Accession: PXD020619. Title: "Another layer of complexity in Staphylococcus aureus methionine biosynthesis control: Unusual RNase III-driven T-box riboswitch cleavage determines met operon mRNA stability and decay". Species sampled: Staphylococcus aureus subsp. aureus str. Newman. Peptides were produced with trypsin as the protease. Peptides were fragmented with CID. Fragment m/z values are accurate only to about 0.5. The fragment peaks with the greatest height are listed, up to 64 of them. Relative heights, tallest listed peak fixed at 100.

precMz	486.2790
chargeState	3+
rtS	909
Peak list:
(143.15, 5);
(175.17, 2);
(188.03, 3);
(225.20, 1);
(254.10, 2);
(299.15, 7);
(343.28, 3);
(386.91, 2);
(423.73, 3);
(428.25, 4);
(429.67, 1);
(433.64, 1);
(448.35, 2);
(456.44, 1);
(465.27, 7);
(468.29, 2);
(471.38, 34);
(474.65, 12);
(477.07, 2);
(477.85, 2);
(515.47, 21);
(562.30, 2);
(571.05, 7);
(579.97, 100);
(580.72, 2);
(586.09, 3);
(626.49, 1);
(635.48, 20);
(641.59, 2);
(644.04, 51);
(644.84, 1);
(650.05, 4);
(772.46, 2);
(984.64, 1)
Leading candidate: (cam)-IQETRPLSATKR, probable, 85% or another sequence or form, unlikely, 15%
Chemical formula: C61H109N21O20
Theoretical neutral mass: 1455.8158 Da
Intensity explained: 66%
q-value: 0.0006
Protein match: Small ribosomal subunit protein uS17 (rpsQ, A6QJ83)
Neutral mass: 1455.815 Da
Stretches of unproven order: P6-R12
Fragment matches: 772.46 -> y7+ | 465.27 -> y8++ | 515.47 -> y9++ | 579.97 -> y10++ | 644.04 -> y11++ | 299.15 -> b2+ | 428.25 -> b3+ | 343.28 -> b5++ | 571.05 -> y10-H2O++ | 143.15 -> a1+